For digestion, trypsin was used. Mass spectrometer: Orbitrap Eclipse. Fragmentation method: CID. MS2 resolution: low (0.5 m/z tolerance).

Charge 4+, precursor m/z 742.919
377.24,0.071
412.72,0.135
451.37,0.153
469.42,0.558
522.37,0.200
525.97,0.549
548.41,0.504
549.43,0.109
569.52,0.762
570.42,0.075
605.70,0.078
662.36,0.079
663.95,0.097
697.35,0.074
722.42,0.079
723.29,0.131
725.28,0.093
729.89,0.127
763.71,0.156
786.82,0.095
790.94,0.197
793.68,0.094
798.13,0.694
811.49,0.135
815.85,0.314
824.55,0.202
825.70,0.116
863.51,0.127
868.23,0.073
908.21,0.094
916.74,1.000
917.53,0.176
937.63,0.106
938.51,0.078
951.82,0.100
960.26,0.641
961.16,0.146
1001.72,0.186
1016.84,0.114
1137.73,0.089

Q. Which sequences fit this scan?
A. (+304.21)-YTIAALLSPYSYSTTAVVTNPK(+304.21), 0.99

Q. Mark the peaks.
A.
b(4)²⁺	377.24
y(1)	451.37
b(6)²⁺	469.42
b(7)²⁺	525.97
y(2)	548.41
y(2)+i	549.43
b(2) or b(8)²⁺	569.52
y(3)	662.36
y(12)²⁺	786.82
b(5)	824.55
b(5)+i	825.70
y(14)²⁺	916.74
b(6)	937.63
b(6)+i	938.51
y(15)²⁺	960.26
y(16)²⁺	1016.84
b(8)	1137.73

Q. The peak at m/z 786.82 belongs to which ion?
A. At m/z 786.82 the ion is y(12)²⁺, which denotes the last 12 residues (SYSTTAVVTNPK), charge 2+.